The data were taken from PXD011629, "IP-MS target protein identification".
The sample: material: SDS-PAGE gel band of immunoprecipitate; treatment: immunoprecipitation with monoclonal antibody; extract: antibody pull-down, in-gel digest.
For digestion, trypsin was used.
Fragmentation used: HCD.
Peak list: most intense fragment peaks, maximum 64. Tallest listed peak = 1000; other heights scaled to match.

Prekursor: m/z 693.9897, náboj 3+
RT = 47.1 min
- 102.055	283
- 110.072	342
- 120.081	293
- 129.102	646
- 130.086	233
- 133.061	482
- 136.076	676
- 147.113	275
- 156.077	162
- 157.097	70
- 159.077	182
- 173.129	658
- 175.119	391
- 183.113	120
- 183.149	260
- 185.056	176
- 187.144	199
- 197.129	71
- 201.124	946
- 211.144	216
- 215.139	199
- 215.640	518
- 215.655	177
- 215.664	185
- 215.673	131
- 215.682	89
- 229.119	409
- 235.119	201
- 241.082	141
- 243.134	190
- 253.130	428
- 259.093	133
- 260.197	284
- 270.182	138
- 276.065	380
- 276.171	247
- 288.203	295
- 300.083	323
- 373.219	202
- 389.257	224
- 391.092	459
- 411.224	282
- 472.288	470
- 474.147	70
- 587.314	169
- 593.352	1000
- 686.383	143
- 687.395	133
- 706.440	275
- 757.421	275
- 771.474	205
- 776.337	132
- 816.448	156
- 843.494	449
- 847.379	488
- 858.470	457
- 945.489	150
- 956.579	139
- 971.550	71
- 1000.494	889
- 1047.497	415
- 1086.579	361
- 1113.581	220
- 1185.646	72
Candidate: DC[Carbamidomethyl]DINDDEFLHLPAHLR
P(correct): 99%
PTMs: carbamidomethylation on C2
Formula: C89H134N26O30S
Monoisotopic mass: 2078.9480 Da
Precursor error: -0.3 ppm
Explained intensity: 23%
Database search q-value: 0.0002
Organism: Homo sapiens
Measured neutral mass: 2078.947 Da
Peak annotations:
175.119  y1
288.203  y2
593.352  y5
706.440  y6
843.494  y7
956.579  y8
276.065  b2
391.092  b3
474.147  internal NDDE
102.055  immonium E
110.072  immonium H
120.081  immonium F
Probably mixed in: SLVDLTAVDVPTR [z=2] - b2 201.124, y3 373.219, y4 472.288, y5 587.314, y6 686.383, y7 757.421, y8 858.470, y9 971.550, y10 1086.579, y11 1185.646